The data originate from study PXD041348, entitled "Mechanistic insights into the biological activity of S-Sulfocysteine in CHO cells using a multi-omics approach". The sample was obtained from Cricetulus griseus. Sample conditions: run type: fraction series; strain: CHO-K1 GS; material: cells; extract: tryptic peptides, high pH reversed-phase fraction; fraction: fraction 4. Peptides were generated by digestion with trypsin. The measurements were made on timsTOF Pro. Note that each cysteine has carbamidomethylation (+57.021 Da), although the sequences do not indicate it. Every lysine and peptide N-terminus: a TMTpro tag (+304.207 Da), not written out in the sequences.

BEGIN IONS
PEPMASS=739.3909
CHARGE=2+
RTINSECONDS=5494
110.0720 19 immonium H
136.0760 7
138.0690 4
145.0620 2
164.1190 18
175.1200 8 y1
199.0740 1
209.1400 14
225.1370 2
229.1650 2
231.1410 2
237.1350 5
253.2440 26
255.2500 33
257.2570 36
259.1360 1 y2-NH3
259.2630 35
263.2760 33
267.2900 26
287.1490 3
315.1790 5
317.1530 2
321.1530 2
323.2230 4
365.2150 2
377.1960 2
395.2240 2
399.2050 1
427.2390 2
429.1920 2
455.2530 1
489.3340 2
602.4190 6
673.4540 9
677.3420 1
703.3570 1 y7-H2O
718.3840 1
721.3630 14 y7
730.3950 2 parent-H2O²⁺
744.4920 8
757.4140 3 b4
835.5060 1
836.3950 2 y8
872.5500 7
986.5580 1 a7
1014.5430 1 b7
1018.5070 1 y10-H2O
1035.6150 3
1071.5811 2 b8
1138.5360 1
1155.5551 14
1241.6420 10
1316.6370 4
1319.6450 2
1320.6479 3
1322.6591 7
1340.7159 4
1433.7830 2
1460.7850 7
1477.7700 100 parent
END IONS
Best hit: HVTDTGVGMTR [0.80]
Neutral mass: 1476.767 Da